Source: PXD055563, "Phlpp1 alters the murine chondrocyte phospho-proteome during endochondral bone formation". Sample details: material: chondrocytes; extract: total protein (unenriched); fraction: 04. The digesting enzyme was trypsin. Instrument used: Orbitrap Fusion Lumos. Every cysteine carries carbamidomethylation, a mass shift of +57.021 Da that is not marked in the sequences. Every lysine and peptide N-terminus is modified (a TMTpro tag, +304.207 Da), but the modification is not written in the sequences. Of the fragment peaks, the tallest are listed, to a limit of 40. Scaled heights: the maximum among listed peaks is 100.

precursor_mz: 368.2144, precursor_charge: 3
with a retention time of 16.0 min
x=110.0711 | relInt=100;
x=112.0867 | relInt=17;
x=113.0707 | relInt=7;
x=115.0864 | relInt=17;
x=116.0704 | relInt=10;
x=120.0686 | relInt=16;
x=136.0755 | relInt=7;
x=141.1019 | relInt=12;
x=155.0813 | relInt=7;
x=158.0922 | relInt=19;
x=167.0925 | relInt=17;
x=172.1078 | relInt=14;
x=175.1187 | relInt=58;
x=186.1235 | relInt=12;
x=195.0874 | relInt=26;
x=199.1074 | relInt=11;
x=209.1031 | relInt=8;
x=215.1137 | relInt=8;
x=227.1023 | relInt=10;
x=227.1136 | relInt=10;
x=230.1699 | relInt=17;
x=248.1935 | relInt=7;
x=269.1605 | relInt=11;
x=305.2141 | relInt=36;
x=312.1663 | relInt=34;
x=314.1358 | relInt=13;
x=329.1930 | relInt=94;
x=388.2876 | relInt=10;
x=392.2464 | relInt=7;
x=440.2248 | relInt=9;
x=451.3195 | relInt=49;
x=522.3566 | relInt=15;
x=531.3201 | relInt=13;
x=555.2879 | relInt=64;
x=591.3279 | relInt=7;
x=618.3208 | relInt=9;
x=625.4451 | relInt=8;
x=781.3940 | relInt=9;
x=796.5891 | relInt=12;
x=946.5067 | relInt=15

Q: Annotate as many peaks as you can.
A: y1 (175.1187), y3 (329.1930), y5 (555.2879), b1 (392.2464), y1-NH3 (158.0922), y2-NH3 (215.1137), y3-NH3 (312.1663), y4-H2O (440.2248), b2-NH3 (531.3201), Imm-R-NH3 (112.0867), tag ion (305.2141)

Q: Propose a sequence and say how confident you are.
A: SRPEPGR, 95%

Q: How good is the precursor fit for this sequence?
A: The calculated m/z equals 368.2145; accordingly, the error equals -0.2 ppm.